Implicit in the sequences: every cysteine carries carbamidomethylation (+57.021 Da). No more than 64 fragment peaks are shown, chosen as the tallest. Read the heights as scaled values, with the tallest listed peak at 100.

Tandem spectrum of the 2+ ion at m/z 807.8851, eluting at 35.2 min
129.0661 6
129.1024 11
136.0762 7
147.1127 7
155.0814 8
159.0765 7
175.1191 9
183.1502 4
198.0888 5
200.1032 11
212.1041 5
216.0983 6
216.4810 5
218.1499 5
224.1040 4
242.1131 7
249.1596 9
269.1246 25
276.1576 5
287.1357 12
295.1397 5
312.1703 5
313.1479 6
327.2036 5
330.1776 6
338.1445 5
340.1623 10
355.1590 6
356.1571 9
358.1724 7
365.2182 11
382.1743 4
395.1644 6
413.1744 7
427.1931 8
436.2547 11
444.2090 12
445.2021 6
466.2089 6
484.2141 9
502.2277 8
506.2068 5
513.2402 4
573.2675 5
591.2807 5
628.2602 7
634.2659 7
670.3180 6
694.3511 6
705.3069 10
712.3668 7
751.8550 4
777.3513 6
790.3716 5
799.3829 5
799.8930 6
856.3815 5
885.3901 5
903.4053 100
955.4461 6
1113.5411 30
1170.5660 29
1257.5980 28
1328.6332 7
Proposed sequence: AGASASGPIPTAQDDEK
Probability: 99%
Could also be: -
Molecular formula: C66H107N19O28
Precursor error: +1.5 ppm
Share of listed intensity explained: 69%
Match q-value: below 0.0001
Fragment assignments: y1 = 147.1127; y2 = 276.1576; y4 = 506.2068; y5 = 634.2659; y6 = 705.3069; y8 = 903.4053; y10 = 1113.5411; y11 = 1170.5660; y12 = 1257.5980; y13 = 1328.6332; b2 = 129.0661; b3 = 200.1032; b4 = 287.1357; b5 = 358.1724; b6 = 445.2021; b7 = 502.2277; b9 = 712.3668; y1-H2O = 129.1024; y8-H2O = 885.3901; b4-H2O = 269.1246; b5-H2O = 340.1623; b6-H2O = 427.1931; b7-H2O = 484.2141; b9-H2O = 694.3511; a5 = 330.1776; int. GP = 155.0814; int. AS = 159.0765; int. GAS-H2O = 198.0888; int. GAS = 216.0983; int. SGP-H2O = 224.1040; int. SGP = 242.1131; int. GPIP = 365.2182; int. PTAQDD = 628.2602

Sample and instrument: The sample was obtained from Ectocarpus siliculosus. Experimental condition: strain: Ec32; material: histones from isolated nuclei; extract: acid-extracted histones, SDS-PAGE gel band, protease digest. Proteolysis was carried out with trypsin. MS instrument: Q Exactive HF-X | fragmentation: HCD.